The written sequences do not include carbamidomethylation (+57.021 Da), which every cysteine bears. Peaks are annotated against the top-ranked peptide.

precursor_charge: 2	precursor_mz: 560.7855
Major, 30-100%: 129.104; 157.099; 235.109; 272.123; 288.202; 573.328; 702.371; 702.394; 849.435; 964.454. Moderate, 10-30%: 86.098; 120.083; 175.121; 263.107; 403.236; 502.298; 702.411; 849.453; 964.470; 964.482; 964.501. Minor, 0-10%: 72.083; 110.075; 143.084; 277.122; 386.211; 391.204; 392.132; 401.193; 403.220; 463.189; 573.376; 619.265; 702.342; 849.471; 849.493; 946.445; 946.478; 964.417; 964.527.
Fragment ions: y1 at 175.12; y2 at 288.20; y3 at 403.24; y4 at 502.30; y5 at 573.33; y6 at 702.37; y7 at 849.45; y8 at 964.47; b2 at 157.10; b3 at 272.12; b6 at 619.27; b9 at 946.45; y3-NH3 at 386.21; y8-H2O at 946.48; a2 at 129.10; imm. V at 72.08; imm. L/I at 86.10; imm. F at 120.08
Candidates:
  GVDFEAVDLR, probability 0.99
Molecular formula: C49H77N13O17
Calculated monoisotopic mass: 1119.5560 Da
Error: +0.4 ppm
Organism: Streptomyces globisporus

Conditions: The sample analysed here came from Streptomyces globisporus. The proteins had been digested by trypsin. The instrument in this experiment was TripleTOF 5600.